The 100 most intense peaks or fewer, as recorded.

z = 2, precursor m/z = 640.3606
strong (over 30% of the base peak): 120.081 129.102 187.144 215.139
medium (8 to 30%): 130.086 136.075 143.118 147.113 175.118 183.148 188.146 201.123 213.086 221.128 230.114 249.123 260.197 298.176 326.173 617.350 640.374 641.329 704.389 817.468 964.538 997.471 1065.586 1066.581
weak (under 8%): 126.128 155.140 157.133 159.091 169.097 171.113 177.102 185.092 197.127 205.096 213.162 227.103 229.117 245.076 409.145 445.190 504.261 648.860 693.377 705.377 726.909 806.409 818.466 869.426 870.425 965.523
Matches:
- TLTFLSLDEIK - near certain, 99%
Molecular formula: C59H98N12O19; Calculated monoisotopic mass: 1278.7071 Da; Precursor error: -0.4 ppm; Explained intensity: 66%; Residues the ladder does not order: T1-L2, D8-E9
Peaks accounted for:
120.081 → F immonium
129.102 → y1-H2O+
130.086 → y1-NH3+
147.113 → y1+
187.144 → a2+
188.146 → a2+ M+1
197.127 → b2-H2O+
201.123 → LS internal
215.139 → b2+
221.128 → TF-CO internal
229.117 → LD internal
245.076 → DE internal
249.123 → TF internal
260.197 → y2+
298.176 → b3-H2O+
445.190 → SLDE internal
504.261 → y4+
617.350 → y5+
704.389 → y6+
817.468 → y7+
818.466 → y7+ M+1
964.538 → y8+
1065.586 → y9+
1066.581 → y9+ M+1

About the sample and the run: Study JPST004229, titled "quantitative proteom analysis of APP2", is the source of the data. This one is from Arabidopsis thaliana. Digestion enzyme: trypsin. Recorded with HCD fragmentation (instrument: Orbitrap Exploris 480).